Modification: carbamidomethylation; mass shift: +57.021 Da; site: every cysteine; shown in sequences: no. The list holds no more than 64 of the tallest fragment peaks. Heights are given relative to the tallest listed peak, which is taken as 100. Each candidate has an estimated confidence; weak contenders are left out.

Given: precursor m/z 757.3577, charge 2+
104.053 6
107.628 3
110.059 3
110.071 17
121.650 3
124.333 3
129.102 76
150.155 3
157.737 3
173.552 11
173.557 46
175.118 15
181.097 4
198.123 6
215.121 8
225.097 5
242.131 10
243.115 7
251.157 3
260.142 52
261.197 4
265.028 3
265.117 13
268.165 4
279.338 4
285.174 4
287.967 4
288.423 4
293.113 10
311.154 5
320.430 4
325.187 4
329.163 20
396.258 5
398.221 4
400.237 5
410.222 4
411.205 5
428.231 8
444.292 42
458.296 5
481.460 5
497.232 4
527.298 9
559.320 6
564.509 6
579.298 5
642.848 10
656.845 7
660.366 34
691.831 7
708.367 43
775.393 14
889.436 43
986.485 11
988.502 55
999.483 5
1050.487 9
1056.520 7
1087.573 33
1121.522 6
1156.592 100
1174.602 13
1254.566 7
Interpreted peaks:
104.053  imm M
175.118  y1
242.131  b2-H2O
243.115  b2-NH3
260.142  b2
329.163  b3-H3PO4
428.231  b4-H3PO4
444.292  y4
527.298  b5-H3PO4
559.320  y5
642.848  y12-H3PO4²⁺
660.366  y6
691.831  y12²⁺
708.367  parent-H3PO4²⁺
775.393  y7
889.436  y8
988.502  y9
1087.573  y10
1156.592  y11-H3PO4
1254.566  y11
Ranking:
* MKS(ph)VVNDTDGIVR: 0.99
Molecular formula: C59H105N18O24PS
Calculated monoisotopic mass: 1512.7007 Da
Matched intensity: 59%
Bond coverage: 10 of 12
Observed mass: 1512.701 Da
Order not fixed by the main ion series: G10-V12

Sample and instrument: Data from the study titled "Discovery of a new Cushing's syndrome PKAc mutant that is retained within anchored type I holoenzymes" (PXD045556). Organisms in this study: Escherichia coli and Homo sapiens. Sample details: material: purified recombinant PKA catalytic subunit; genotype: PKAc W196G; method: nano-LC C18, Orbitrap Fusion, HCD DDA.